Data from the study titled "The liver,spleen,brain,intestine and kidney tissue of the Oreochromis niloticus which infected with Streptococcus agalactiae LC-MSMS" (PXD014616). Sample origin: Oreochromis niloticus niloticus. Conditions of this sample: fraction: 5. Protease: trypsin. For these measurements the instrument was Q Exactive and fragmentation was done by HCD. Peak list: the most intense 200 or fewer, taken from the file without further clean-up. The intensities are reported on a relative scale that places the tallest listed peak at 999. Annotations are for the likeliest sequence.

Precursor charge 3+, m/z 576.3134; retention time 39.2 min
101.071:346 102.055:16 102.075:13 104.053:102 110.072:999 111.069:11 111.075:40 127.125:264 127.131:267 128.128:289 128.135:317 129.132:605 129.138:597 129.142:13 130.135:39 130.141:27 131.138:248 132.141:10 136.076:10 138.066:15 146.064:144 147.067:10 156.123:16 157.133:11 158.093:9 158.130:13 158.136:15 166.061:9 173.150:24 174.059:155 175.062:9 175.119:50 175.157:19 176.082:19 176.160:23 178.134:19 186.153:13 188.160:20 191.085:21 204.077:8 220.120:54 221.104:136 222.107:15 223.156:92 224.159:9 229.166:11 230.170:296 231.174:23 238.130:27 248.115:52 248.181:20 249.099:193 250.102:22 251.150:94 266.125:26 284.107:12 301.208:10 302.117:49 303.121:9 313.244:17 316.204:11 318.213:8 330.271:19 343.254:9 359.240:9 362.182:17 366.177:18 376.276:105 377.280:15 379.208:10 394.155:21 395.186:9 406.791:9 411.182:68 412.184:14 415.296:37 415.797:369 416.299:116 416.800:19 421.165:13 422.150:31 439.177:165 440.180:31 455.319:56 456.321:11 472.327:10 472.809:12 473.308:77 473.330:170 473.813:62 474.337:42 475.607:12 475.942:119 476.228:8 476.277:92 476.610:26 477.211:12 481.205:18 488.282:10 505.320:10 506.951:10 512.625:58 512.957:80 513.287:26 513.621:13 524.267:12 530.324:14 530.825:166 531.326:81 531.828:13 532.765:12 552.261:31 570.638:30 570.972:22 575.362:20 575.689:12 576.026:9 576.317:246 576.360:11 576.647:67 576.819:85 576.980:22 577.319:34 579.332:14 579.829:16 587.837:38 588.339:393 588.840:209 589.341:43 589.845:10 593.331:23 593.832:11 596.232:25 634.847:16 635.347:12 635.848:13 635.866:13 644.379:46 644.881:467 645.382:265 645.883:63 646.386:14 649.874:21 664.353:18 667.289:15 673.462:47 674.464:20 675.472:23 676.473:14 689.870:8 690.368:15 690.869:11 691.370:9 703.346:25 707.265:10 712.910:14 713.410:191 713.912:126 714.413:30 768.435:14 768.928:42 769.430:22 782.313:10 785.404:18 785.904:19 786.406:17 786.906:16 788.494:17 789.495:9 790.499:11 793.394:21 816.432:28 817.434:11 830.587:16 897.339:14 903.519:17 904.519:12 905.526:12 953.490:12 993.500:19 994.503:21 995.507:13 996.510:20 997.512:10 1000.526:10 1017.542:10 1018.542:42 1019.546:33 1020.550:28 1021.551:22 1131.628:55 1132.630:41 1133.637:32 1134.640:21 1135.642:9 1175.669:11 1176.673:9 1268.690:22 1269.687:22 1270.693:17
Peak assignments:
376.28	y1 +K[+229.1629]
473.33	y2 +P
830.59	y3 +K[+229.1629]
415.80	y3(2+)
473.31	y4(2+) +D
530.83	y5(2+) +D
1175.67	y6 +D
588.34	y6(2+)
644.88	y7(2+) +L
713.41	y8(2+) +H
475.94	y8(3+)
174.06	b1 +[+42.0106]-M
302.12	b2 +Q
439.18	b3 +H
552.26	b4 +L
667.29	b5 +D
782.31	b6 +D
897.34	b7 +D
455.32	y2-H2O
579.33	y6-H2O(2+)
579.83	y6-NH3(2+)
768.44	y9-H2O(2+)
768.93	y9-NH3(2+)
284.11	b2-H2O
421.17	b3-H2O
422.15	b3-NH3
146.06	a1
411.18	a3
524.27	a4
570.64	precursor-NH3(3+)
576.32	precursor(3+)
223.16	internal-HL-CO
238.13	internal-QH-CO
251.15	internal-HL
266.13	internal-QH
366.18	internal-HLD
379.21	internal-QHL
481.21	internal-HLDD
703.35	internal-DDDK[+229.1629]
101.07	Imm-Q
104.05	Imm-M
110.07	Imm-H
230.17	cleaved tag
127.13	tag reporter
127.13	tag reporter
128.13	tag reporter
128.14	tag reporter
129.13	tag reporter
129.14	tag reporter
129.14	tag reporter
130.14	tag reporter
130.14	tag reporter
131.14	tag reporter
102.08	Imm-Q iso1
111.08	Imm-H iso1
132.14	tag reporter iso1
147.07	a1 iso1
175.06	b1 iso1
224.16	internal-HL-CO iso1
231.17	cleaved tag iso1
303.12	b2 iso1
377.28	y1 iso1
412.18	a3 iso1
416.30	y3(2+) iso1
416.80	y3(2+) iso2
440.18	b3 iso1
456.32	y2-H2O iso1
473.81	y4(2+) iso1
474.34	y2 iso1
476.28	y8(3+) iso1
476.61	y8(3+) iso2
531.33	y5(2+) iso1
531.83	y5(2+) iso2
570.97	precursor-NH3(3+) iso1
576.65	precursor(3+) iso1
576.98	precursor(3+) iso2
577.32	precursor(3+) iso3
588.84	y6(2+) iso1
589.34	y6(2+) iso2
589.85	y6(2+) iso3
645.38	y7(2+) iso1
645.88	y7(2+) iso2
646.39	y7(2+) iso3
713.91	y8(2+) iso1
714.41	y8(2+) iso2
769.43	y9-NH3(2+) iso1
1176.67	y6 iso1
Possible peptides:
1. [+42.0106]-MQHLDDDK[+229.1629]PK[+229.1629] - confident
Modified residues: acetylation on the N-terminus, a TMT 6/10/11-plex tag on K8 and a TMT 6/10/11-plex tag on K10
Chemical formula: C69[13C]8H125N17[15N]2O23S
Calculated mass: 1725.9126 Da
Precursor mass error: +3.4 ppm
Explained intensity: 79%
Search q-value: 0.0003
From protein: Solute carrier family 2 member 3b (slc2a3b, A0A669EWQ6)
Species: Oreochromis niloticus
Precursor neutral mass: 1725.918 Da